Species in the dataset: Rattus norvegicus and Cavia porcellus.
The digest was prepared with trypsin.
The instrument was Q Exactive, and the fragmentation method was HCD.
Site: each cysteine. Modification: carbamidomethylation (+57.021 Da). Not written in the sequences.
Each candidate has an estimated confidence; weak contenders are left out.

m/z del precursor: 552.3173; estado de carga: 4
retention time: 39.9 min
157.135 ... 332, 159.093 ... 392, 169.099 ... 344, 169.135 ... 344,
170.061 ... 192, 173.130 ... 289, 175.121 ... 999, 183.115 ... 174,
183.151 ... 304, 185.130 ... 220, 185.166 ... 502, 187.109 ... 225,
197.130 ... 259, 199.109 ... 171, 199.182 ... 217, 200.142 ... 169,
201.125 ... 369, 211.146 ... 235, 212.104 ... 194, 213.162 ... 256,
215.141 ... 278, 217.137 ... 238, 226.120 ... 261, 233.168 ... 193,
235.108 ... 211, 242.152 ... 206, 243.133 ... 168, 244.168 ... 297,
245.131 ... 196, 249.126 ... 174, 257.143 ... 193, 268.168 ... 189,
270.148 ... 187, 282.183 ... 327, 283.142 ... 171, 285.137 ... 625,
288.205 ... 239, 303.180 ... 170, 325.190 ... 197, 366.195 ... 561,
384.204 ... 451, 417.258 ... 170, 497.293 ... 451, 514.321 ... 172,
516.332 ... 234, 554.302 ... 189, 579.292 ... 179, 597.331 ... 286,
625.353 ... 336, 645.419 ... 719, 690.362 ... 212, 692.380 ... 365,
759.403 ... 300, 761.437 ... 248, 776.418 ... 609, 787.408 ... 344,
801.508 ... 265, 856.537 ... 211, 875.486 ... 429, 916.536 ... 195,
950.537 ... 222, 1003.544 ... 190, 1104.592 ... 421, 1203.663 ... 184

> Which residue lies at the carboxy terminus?
R, arginine.

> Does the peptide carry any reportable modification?
The answer is no.

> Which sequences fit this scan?
HFVLQPPAIVTQVMEVNKR
Confidence: confident, 99%

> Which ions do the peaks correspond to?
175.121	y1
285.137	b2
776.418	y6
366.195	b3-H2O
497.293	b4
384.204	b3
875.486	y7
1104.592	y9
625.353	b5
282.183	int. PAI
516.332	y4
257.143	a2
1003.544	y8
1203.663	y10
417.258	y3

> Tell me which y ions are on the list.
y1, y3, y4, y6, y7, y8, y9 and y10.

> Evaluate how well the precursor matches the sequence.
Calculation gives m/z 552.3096, hence an error of +14.0 ppm.

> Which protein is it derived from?
Collagen alpha-3(VI) chain (Col6a3, A0A8I6AHL9, Rattus norvegicus), residues 426 to 444; it is shared, with other genes numbering 1.